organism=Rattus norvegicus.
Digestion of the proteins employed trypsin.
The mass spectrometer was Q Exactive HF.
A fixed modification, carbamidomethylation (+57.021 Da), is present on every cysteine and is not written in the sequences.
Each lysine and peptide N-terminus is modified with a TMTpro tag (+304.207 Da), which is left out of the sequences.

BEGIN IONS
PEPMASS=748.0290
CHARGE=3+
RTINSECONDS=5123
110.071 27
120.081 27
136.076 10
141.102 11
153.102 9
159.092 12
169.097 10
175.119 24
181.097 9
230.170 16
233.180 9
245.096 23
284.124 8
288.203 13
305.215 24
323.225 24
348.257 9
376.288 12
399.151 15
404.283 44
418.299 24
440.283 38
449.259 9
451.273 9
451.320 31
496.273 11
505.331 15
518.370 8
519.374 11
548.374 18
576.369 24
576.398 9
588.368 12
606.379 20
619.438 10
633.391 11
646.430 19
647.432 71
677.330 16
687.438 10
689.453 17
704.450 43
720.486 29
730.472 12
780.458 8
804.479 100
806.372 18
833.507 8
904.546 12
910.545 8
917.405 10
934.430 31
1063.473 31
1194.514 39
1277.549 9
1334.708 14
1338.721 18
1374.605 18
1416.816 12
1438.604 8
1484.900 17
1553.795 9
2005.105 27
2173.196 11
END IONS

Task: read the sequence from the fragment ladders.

With m/z 748.0290 and charge 3+, the precursor has a neutral mass of 2241.065 Da.

y series, read from the C-terminus, beginning at water plus a proton (19.018):
y1 175.119: +156.101 = R
y2 288.203: +113.084 = L/I
y? 677.330: +389.127 = a gap that this step does not resolve
y? 806.372: +129.042 = E
y? 934.430: +128.058 = Q
y? 1063.473: +129.043 = E
y? 1194.514: +131.041 = M
y? 1438.604: +244.090 = possibly M(+15.99) + P (order not shown)
The whole peptide (MH+) lies 803.47 above the last y ion, matching a gap that this step does not resolve

b series, read from the N-terminus, beginning at a proton (1.007):
b1 418.299: +417.292 = L/I with the terminal +304.21
b2 505.331: +87.032 = S
b3 576.369: +71.038 = A
b4 689.453: +113.084 = L/I
b5 804.479: +115.026 = D

What the steps support is LSALD[gap 244.090]MEQE[gap 389.127]LR; they leave the rest open. Each L may be isoleucine.

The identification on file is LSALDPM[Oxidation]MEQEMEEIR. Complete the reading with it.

244.090 = PM[Oxidation] (calculated 244.088)
389.127 = MEE (calculated 389.126)
Total: 2241.065 Da calculated, 2241.065 Da from the precursor.

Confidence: fairly confident, 95%
Fragment assignments:
* 175.119 = y1
* 288.203 = y2
* 677.330 = y5
* 806.372 = y6
* 934.430 = y7
* 1063.473 = y8
* 1194.514 = y9
* 1438.604 = y11
* 418.299 = b1
* 505.331 = b2
* 576.369 = b3
* 689.453 = b4
* 804.479 = b5
* 917.405 = y7-NH3
* 1277.549 = y10-CH4SO
* 1374.605 = y11-CH4SO
* 548.374 = a3
* 305.215 = tag ion